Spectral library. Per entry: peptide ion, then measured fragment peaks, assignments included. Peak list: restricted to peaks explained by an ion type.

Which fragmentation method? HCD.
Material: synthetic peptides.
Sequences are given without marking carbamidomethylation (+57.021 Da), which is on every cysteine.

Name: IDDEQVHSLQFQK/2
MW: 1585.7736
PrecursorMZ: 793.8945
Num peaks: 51
101.071 191 Q immonium
110.071 91 H immonium
120.081 271 F immonium
129.102 339 y1-H2O
130.086 187 y1-NH3
147.113 404 y1
201.124 95 a2
229.118 152 b2
231.062 68 internal DD
245.077 163 internal DE
257.161 195 y2-H2O
258.110 76 internal EQ
258.145 330 y2-NH3
275.172 210 y2
276.135 196 internal QF
344.145 273 b3
360.104 150 internal DDE
373.134 150 internal DEQ
422.240 380 y3
444.242 73 y7++
466.240 177 internal HSLQ
473.189 188 b4
488.162 236 internal DDEQ
533.275 115 y4-NH3
550.298 207 y4
601.247 255 b5
613.314 234 y10-H2O++
622.324 137 y10++
663.383 184 y5
671.326 83 y11-NH3++
679.839 331 y11++
700.316 145 b6
728.844 101 y12-NH3++
737.353 272 y12++
750.414 575 y6
784.887 89 precursor-H2O++
785.383 195 precursor-NH3++
809.377 137 a7
837.371 241 b7
869.464 99 y7-H2O
870.449 106 y7-NH3
887.473 999 y7
906.390 118 b8-H2O
924.405 224 b8
986.542 398 y8
1019.476 125 b9-H2O
1037.493 137 b9
1114.599 89 y9
1165.546 365 b10
1312.614 184 b11
1440.685 86 b12
P(correct): 0.99

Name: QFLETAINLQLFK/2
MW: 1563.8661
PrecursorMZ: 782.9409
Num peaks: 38
101.071 87 a1
120.081 256 F immonium
129.102 182 y1-H2O
130.086 103 y1-NH3
147.113 257 y1
228.134 117 internal IN
233.165 137 internal FL-CO
242.150 98 internal LQ
248.139 999 a2
258.123 363 b2-H2O
259.104 108 b2-NH3
261.159 124 internal FL
276.135 521 b2
294.181 396 y2
356.195 150 internal NLQ
371.209 188 b3-H2O
372.192 401 b3-NH3
389.218 425 b3
407.266 302 y3
469.277 163 internal INLQ
500.250 168 b4-H2O
501.238 91 b4-NH3
518.296 99 y4-NH3
535.321 290 y4
602.287 96 b5-NH3
648.409 235 y5
672.334 138 b6-H2O
762.450 552 y6
773.935 530 precursor-H2O++
785.422 91 b7-H2O
875.538 500 y7
946.573 540 y8
1012.550 96 b9-H2O
1047.620 771 y9
1140.614 119 b10-H2O
1158.649 165 y10-H2O
1176.664 526 y10
1289.748 451 y11
P(correct): 0.99

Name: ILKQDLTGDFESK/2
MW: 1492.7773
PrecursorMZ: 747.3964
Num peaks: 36
129.102 459 y1-H2O
147.113 43 y1
199.181 172 a2
216.134 23 y2-H2O
227.175 96 b2
234.145 196 y2
242.186 70 internal LK
257.161 16 internal KQ
345.178 16 y3-H2O
355.271 52 b3
363.187 29 y3
372.186 29 internal KQD
465.317 29 b4-H2O
466.306 18 b4-NH3
483.329 136 b4
485.271 28 internal LKQD
510.255 139 y4
598.356 87 b5
625.801 75 y11-NH3++
634.312 999 y11++
682.304 149 y6
690.854 277 y12++
711.446 54 b6
738.395 104 precursor-H2O++
738.887 186 precursor-NH3++
783.351 200 y7
812.488 38 b7
896.436 134 y8
984.535 65 b9
1011.464 267 y9
1121.514 59 y10-H2O
1122.498 162 y10-NH3
1139.522 354 y10
1260.646 59 b11
1267.617 173 y11
1380.694 14 y12
P(correct): 0.99